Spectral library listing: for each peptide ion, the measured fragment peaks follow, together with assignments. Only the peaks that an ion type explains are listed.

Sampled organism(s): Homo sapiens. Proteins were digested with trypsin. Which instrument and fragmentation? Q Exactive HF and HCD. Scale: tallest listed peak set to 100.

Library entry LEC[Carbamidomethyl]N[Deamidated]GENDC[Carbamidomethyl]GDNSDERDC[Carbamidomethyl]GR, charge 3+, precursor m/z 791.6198
<pre>
(215.139,72) [a(2)]
(232.140,4) [y(2)]
(243.134,49) [b(2)]
(276.064,11) [int. C[Carbamidomethyl]N[Deamidated]]
(302.097,5) [int. N[Deamidated]GE]
(332.153,4) [y(5)++]
(333.085,5) [int. C[Carbamidomethyl]N[Deamidated]G]
(392.171,53) [y(3)]
(396.674,37) [y(6)++]
(403.164,13) [b(3)]
(462.129,8) [int. EC[Carbamidomethyl]N[Deamidated]G]
(507.197,9) [y(4)]
(554.726,49) [y(9)++]
(612.236,10) [y(10)++]
(640.749,29) [y(11)++]
(704.250,3) [b(6)]
(710.905,13) [y(18)+++]
(711.240,22) [y(18)+++ M+1]
(712.254,15) [y(12)-NH3++]
(720.766,81) [y(12)++]
(775.319,4) [y(6)-NH3]
(778.276,31) [y(13)++]
(826.792,13) [y(14)-NH3++]
(835.301,60) [y(14)++]
(890.811,4) [y(15)-H2O++]
(891.315,8) [y(15)-NH3++]
(899.828,16) [y(15)++]
(919.818,13) [y(16)-NH3++]
(928.333,100) [y(16)++]
(976.834,9) [y(17)-H2O++]
(977.339,26) [y(17)-NH3++]
(985.848,80) [y(17)++]
(1056.853,7) [y(18)-H2O++]
(1057.355,25) [y(18)-NH3++]
(1065.862,67) [y(18)++]
(1108.440,12) [y(9)]
(1121.376,14) [y(19)-H2O++]
(1130.378,11) [y(19)++]
(1263.458,4) [y(11)-NH3]
</pre>
ID confidence: high

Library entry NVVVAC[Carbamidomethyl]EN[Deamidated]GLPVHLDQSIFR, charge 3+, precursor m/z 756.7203
<pre>
(171.150,15) [int. VV-CO]
(175.119,16) [y(1)]
(186.124,100) [a(2)]
(199.144,14) [int. VV]
(214.119,83) [b(2)]
(232.075,8) [int. AC[Carbamidomethyl]]
(290.081,9) [int. C[Carbamidomethyl]E]
(313.187,56) [b(3)]
(331.145,6) [int. VAC[Carbamidomethyl]]
(412.255,6) [b(4)]
(508.270,18) [y(8)++]
(606.333,40) [y(10)++]
(650.363,24) [y(5)]
(691.381,23) [y(12)++]
(748.892,19) [y(13)++]
(765.390,17) [y(6)]
(804.420,6) [y(14)-H2O++]
(813.417,8) [y(14)++]
(813.916,12) [y(14)++ M+1]
(878.473,26) [y(7)]
(884.923,6) [y(15)-NH3++]
(893.435,18) [y(15)++]
(919.945,8) [y(16)-H2O++]
(928.955,28) [y(16)++]
(978.486,13) [y(17)++]
(1015.532,39) [y(8)]
(1028.016,8) [y(18)++]
(1028.522,12) [y(18)++ M+1]
(1114.598,8) [y(9)]
(1211.654,83) [y(10)]
(1381.766,11) [y(12)]
(1496.792,15) [y(13)]
</pre>
ID confidence: high

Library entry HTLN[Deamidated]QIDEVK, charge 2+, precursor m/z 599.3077
<pre>
(84.044,13) [imm(E-H2O)]
(84.081,24) [imm(K-NH3)]
(86.096,17) [imm(L/I)]
(101.071,7) [imm(Q)]
(102.055,12) [imm(E)]
(110.071,100) [imm(H)]
(129.102,33) [y(1)-H2O]
(130.086,16) [y(1)-NH3]
(147.113,36) [y(1)]
(201.124,4) [int. LN[Deamidated]-CO]
(211.120,4) [a(2)]
(229.118,4) [int. LN[Deamidated]]
(239.114,39) [b(2)]
(244.094,3) [int. N[Deamidated]Q]
(245.076,4) [int. DE]
(246.182,19) [y(2)]
(357.217,4) [y(3)-H2O]
(375.225,7) [y(3)]
(449.215,8) [b(4)-H2O]
(467.228,11) [b(4)]
(490.249,8) [y(4)]
(590.305,33) [parent-H2O++]
(595.284,10) [b(5)]
(603.332,3) [y(5)]
(708.367,3) [b(6)]
(731.388,10) [y(6)]
(805.382,3) [b(7)-H2O]
(823.391,7) [b(7)]
(846.419,23) [y(7)]
(934.430,9) [b(8)-H2O]
(952.445,15) [b(8)]
(959.504,15) [y(8)]
(1060.550,14) [y(9)]
</pre>
ID confidence: high

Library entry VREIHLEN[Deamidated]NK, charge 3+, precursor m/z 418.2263
<pre>
(87.055,14) [imm(N)]
(102.055,14) [imm(E)]
(110.071,84) [imm(H)]
(120.081,5) [b(2)-NH3++]
(129.102,100) [y(1)-H2O]
(130.086,28) [y(1)-NH3]
(131.081,10) [y(2)++]
(147.113,33) [y(1)]
(184.108,6) [b(3)-H2O++]
(239.151,5) [b(2)-NH3]
(244.130,7) [y(2)-NH3]
(261.156,34) [y(2)]
(318.185,50) [b(5)++]
(374.728,14) [b(6)++]
(376.182,12) [y(3)]
(385.220,25) [b(3)]
(439.248,21) [b(7)++]
(470.308,16) [a(4)]
(496.761,20) [b(8)++]
(498.301,42) [b(4)]
(607.366,6) [a(5)]
(618.310,12) [y(5)]
(635.363,68) [b(5)]
</pre>
ID confidence: high